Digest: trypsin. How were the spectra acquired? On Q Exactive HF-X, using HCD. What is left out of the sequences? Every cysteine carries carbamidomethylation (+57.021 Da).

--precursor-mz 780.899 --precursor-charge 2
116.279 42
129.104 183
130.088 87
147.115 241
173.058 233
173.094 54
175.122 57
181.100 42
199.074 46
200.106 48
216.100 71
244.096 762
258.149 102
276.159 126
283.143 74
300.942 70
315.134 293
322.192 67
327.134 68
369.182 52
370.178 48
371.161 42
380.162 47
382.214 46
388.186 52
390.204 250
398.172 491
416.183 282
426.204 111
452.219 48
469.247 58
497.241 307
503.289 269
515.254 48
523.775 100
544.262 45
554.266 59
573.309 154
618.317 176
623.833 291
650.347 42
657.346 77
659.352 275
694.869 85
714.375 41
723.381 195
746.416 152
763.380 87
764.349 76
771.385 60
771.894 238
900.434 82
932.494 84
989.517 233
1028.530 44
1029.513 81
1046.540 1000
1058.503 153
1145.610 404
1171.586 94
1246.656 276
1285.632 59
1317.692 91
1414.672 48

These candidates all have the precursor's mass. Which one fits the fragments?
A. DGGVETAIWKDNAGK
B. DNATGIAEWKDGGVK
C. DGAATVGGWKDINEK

DGAATVGGWKDINEK, listed as C.

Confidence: firm
Peak annotations:
y1-18	129.104
y1-17	130.088
y1	147.115
b2	173.058
int(AT)	173.094
int(GAA)	200.106
a3	216.100
b3	244.096
y2-18	258.149
y2	276.159
b4	315.134
a5	388.186
y3	390.204
b5-18	398.172
b5	416.183
b6-18	497.241
y4	503.289
b6	515.254
y9^2	523.775
b7-18	554.266
y10^2	573.309
y5	618.317
y11^2	623.833
y12-18^2	650.347
y12^2	659.352
y13^2	694.869
y14-18^2	714.375
y14^2	723.381
y6	746.416
p-18^2	771.894
y7	932.494
y8	989.517
y9-18	1028.530
y9-17	1029.513
y9	1046.540
b11	1058.503
y10	1145.610
b12	1171.586
y11	1246.656
b13	1285.632
y12	1317.692
b14	1414.672